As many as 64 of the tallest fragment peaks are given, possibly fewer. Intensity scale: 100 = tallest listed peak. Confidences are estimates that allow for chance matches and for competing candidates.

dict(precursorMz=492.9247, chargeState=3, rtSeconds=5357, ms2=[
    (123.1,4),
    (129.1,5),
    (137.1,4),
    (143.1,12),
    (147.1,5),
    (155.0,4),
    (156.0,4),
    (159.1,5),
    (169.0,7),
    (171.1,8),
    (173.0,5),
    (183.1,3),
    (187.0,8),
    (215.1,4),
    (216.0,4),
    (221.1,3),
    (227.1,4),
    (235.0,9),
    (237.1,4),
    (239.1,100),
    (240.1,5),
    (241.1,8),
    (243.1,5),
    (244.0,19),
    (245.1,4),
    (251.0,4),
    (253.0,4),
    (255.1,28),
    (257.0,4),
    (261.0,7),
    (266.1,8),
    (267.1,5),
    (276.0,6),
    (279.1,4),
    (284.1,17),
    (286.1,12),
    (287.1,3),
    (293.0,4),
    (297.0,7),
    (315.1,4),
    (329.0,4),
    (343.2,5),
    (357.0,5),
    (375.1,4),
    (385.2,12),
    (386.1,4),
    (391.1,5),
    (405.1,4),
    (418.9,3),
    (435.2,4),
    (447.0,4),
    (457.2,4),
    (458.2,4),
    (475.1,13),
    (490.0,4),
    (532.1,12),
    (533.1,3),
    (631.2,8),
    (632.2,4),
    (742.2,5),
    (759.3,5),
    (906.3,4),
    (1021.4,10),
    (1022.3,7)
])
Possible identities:
#1 LGDAVDFQVFTHK (0.99)
Modified residues: none; Calculated monoisotopic mass: 1475.7409 Da; Share of listed intensity explained: 29%; Bond coverage: 10 of 12; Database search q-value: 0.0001; Protein: Putative major head protein (ORF122, F1D1E5); Neutral mass: 1475.752 Da
Annotation: 129.1 (y1-H2O) | 143.1 (a2) | 147.1 (y1) | 171.1 (b2) | 266.1 (y2-H2O) | 284.1 (y2) | 286.1 (b3 or b6^2+) | 357.0 (b4) | 385.2 (y3) | 386.1 (y3 13C) | 532.1 (y4) | 533.1 (y4 13C) | 631.2 (y5) | 632.2 (y5 13C) | 759.3 (y6) | 906.3 (y7) | 1021.4 (y8) | 1022.3 (y8 13C)

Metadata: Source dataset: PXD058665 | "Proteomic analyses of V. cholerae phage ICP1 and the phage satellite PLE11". Species listed for the study: Vibrio cholerae O1 biovar El Tor str. N16961 and Vibrio phage ICP1_2006_E. Sample conditions: strain: ICP1_2006_Dha_E deltaCRISPR deltacas2-3; material: purified ICP1 virions; genotype: PLE-negative host; treatment: infection with ICP1_2006_Dha_E deltaCRISPR deltacas2-3 at MOI 2.5. The digestion used trypsin. These are HCD spectra acquired on Orbitrap Fusion Lumos. Low-resolution MS/MS; allow 0.5 m/z on fragment masses.